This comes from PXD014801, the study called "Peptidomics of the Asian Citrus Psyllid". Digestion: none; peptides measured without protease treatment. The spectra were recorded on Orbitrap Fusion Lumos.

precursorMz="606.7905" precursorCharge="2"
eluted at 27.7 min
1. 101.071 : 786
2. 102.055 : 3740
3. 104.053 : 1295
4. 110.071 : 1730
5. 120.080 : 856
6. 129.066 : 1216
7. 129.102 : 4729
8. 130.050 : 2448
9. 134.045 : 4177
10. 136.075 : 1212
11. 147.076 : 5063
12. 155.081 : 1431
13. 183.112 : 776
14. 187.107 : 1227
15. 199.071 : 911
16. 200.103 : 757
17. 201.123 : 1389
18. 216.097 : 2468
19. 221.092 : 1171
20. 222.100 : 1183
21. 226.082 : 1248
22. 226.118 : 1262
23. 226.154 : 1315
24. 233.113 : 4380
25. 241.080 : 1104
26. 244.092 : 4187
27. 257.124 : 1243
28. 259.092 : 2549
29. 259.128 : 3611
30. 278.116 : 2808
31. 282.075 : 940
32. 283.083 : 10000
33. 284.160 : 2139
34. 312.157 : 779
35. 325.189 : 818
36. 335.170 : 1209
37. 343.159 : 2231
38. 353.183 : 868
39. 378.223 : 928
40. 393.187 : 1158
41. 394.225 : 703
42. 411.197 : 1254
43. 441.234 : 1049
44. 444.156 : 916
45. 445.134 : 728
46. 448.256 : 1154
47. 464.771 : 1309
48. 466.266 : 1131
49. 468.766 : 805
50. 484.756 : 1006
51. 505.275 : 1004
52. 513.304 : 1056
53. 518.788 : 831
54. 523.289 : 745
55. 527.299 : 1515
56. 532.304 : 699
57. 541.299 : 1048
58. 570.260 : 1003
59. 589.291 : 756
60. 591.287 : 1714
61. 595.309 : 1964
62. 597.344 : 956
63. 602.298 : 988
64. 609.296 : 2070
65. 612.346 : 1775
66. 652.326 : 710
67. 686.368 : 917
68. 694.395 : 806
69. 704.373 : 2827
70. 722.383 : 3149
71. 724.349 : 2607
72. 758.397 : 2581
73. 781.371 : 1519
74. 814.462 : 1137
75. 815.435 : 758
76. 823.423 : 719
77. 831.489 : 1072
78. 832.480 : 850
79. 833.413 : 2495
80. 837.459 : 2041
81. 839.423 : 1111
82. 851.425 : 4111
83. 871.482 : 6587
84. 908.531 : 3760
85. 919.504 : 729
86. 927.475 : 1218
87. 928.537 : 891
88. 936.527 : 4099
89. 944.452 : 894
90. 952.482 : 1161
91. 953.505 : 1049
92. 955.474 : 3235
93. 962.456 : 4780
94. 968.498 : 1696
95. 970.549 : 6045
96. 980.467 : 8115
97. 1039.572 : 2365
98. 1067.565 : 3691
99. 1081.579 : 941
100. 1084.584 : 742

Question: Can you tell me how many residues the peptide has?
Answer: Residues: 13.

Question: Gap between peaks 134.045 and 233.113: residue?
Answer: Observed difference: 99.068. Matching residue: valine (V). Residue mass: 99.068.

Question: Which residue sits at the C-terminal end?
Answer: Aspartate [D].

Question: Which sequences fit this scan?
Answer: AGAGPGPTIEEVD (0.99)

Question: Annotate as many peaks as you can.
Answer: {"b11+": 980.467, "b11-H2O+": 962.456, "y2+": 233.113, "y1+": 134.045, "b10+": 851.425, "imm E": 102.055, "b9+": 722.383, "b9-H2O+": 704.373, "b10-H2O+": 833.413, "b8+": 609.296, "int(PGPTIE)": 595.309, "b8-H2O+": 591.287, "int(AGP)": 226.118, "b6+": 411.197, "b4+": 257.124, "b2+": 129.066, "b6-H2O+": 393.187, "int(PGPTI)": 466.266, "int(PTIE)": 441.234, "int(PGPT)": 353.183, "a2+": 101.071, "b3+": 200.103}